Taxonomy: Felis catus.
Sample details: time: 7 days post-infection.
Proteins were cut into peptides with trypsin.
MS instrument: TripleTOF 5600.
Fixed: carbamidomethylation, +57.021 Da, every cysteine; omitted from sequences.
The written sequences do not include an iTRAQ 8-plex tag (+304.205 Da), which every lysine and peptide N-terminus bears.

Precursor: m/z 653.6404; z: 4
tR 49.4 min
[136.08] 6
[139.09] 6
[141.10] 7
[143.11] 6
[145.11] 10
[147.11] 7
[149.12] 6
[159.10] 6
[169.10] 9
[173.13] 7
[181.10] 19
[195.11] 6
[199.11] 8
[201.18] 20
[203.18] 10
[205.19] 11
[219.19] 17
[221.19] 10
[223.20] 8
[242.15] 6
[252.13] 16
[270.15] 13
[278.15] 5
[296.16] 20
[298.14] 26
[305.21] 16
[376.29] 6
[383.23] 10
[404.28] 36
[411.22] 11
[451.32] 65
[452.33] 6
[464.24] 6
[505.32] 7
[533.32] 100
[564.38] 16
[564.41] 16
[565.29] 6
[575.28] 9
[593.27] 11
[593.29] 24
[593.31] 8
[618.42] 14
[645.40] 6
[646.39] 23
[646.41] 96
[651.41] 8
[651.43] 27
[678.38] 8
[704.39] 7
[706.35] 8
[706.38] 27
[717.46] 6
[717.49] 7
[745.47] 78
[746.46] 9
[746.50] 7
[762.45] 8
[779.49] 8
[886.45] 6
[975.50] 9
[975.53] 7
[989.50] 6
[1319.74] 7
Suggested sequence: VELVPPTPAEIPTAIQSLK, probability 90%
PTMs: only the fixed ones | Precursor error: -5.1 ppm | Order taken from the database: P5-I15
Fragment ions:
[136.08] 6 <n/a>
[139.09] 6 <n/a>
[141.10] 7 <n/a>
[143.11] 6 <n/a>
[145.11] 10 <n/a>
[147.11] 7 <n/a>
[149.12] 6 <n/a>
[159.10] 6 <n/a>
[169.10] 9 <PA internal>
[173.13] 7 <n/a>
[181.10] 19 <n/a>
[195.11] 6 <PP internal>
[199.11] 8 <n/a>
[201.18] 20 <n/a>
[203.18] 10 <n/a>
[205.19] 11 <n/a>
[219.19] 17 <n/a>
[221.19] 10 <n/a>
[223.20] 8 <n/a>
[242.15] 6 <IQ internal>
[252.13] 16 <TPA-H2O internal>
[270.15] 13 <TPA internal>
[278.15] 5 <PPT-H2O internal>
[296.16] 20 <PPT internal>
[298.14] 26 <PAE internal>
[305.21] 16 <cleaved tag>
[376.29] 6 <a1>
[383.23] 10 <IPTA internal>
[404.28] 36 <b1>
[411.22] 11 <PAEI internal>
[451.32] 65 <y1>
[452.33] 6 <n/a>
[464.24] 6 <n/a>
[505.32] 7 <a2>
[533.32] 100 <b2>
[564.38] 16 <n/a>
[564.41] 16 <y2>
[565.29] 6 <n/a>
[575.28] 9 <n/a>
[593.27] 11 <n/a>
[593.29] 24 <PPTPAE internal>
[593.31] 8 <n/a>
[618.42] 14 <a3>
[645.40] 6 <n/a>
[646.39] 23 <n/a>
[646.41] 96 <b3>
[651.41] 8 <n/a>
[651.43] 27 <y3>
[678.38] 8 <n/a>
[704.39] 7 <n/a>
[706.35] 8 <n/a>
[706.38] 27 <n/a>
[717.46] 6 <n/a>
[717.49] 7 <n/a>
[745.47] 78 <b4>
[746.46] 9 <n/a>
[746.50] 7 <n/a>
[762.45] 8 <y4-NH3>
[779.49] 8 <y4>
[886.45] 6 <n/a>
[975.50] 9 <n/a>
[975.53] 7 <n/a>
[989.50] 6 <n/a>
[1319.74] 7 <b10-H2O>